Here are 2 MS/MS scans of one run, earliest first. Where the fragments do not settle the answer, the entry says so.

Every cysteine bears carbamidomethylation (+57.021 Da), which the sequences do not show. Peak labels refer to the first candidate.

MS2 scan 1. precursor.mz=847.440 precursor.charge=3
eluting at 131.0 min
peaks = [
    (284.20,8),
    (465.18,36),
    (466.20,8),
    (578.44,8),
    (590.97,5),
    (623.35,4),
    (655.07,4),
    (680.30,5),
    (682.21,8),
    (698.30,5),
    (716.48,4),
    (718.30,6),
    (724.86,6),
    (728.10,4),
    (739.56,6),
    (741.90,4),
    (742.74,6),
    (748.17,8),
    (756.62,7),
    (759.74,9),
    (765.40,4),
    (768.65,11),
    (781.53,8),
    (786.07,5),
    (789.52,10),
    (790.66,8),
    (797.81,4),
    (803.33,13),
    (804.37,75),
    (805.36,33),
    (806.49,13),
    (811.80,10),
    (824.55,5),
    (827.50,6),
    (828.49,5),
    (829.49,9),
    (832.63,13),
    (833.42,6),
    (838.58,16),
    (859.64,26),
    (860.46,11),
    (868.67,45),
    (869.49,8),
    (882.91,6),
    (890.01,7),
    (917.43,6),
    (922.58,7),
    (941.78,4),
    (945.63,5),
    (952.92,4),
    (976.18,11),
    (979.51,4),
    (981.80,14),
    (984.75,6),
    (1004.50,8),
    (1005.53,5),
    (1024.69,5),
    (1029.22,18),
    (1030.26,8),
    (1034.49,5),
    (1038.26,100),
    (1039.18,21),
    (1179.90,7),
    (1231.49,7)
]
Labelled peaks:
1038.26 b18(2+)
804.37 y7
868.67 b15(2+)
465.18 y4
805.36 y7 13C
859.64 b15-H2O(2+)
1029.22 b18-H2O(2+)
981.80 b17(2+)
803.33 b14-H2O(2+) or b14-NH3(2+)
768.65 b13(2+)
976.18 y17-H2O(2+)
811.80 b14(2+)
1004.50 y9
466.20 y4 13C
578.44 y5
1179.90 b21(2+)
1231.49 y11
917.43 y8
1005.53 y9 13C
590.97 b10(2+)
655.07 b11(2+)
First choice: QVDNNNRLLLQQVSLPELPGEY picked at isotope +1, probability 0.25 or QVDN(+0.98)NNRLLLQQVSLPELPGEY, probability 0.10 or QVDNN(+0.98)NRLLLQQVSLPELPGEY, probability 0.10 or QVDNNNRLLLQ(+0.98)QVSLPELPGEY, probability 0.10

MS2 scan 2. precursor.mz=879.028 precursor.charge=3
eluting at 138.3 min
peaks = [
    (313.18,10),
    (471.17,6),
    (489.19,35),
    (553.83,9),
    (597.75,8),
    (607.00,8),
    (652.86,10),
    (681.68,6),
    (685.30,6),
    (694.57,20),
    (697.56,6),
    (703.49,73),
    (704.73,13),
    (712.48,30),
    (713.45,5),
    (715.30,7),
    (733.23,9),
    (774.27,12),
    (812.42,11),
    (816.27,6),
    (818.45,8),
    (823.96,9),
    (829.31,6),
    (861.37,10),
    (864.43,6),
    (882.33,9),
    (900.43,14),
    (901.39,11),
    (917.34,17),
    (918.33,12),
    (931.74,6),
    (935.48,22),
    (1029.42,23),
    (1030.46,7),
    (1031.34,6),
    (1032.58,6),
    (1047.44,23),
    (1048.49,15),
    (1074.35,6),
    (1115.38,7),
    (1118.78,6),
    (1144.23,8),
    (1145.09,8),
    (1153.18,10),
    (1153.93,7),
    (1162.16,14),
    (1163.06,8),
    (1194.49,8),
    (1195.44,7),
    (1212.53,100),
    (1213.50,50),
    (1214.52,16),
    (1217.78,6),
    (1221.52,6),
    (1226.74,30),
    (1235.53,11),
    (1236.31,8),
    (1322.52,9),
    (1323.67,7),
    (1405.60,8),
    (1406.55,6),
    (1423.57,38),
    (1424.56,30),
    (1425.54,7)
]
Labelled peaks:
1212.53 y11
703.49 b13-H2O(2+)
1213.50 y11 13C
1423.57 b13
489.19 b5
1424.56 b13 13C
1226.74 b23-H2O(2+)
712.48 b13(2+)
1162.16 b22(2+)
774.27 y7
1235.53 b23(2+)
812.42 b8-NH3
1153.18 b22-H2O(2+)
652.86 b12-H2O(2+)
313.18 y2
553.83 b10(2+)
1322.52 b12
1194.49 y11-H2O
1405.60 b13-H2O
1195.44 y11-H2O 13C
715.30 b7
1115.38 y10
1323.67 b12 13C
931.74 b17(2+)
471.17 b5-H2O
829.31 b8
1221.52 b11
1118.78 b21(2+)
First choice: ESSGQPENNYN(+0.98)TTPPMLDSDGSFF, probability 0.65 or ESSGQPENN(+0.98)YNTTPPMLDSDGSFF, probability 0.20
From protein: Immunoglobulin heavy constant gamma 3 (IGHG3, P01860)
Protein positions: 312-335

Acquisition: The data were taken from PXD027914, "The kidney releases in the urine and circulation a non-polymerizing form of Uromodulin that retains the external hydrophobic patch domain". Taxonomy: Homo sapiens. Conditions of this sample: method: Orbitrap Fusion Lumos, chymotrypsin digest, CID. Digestion of the proteins employed chymotrypsin. Tandem mass spectra were obtained by CID. Fragment m/z values are accurate only to about 0.5.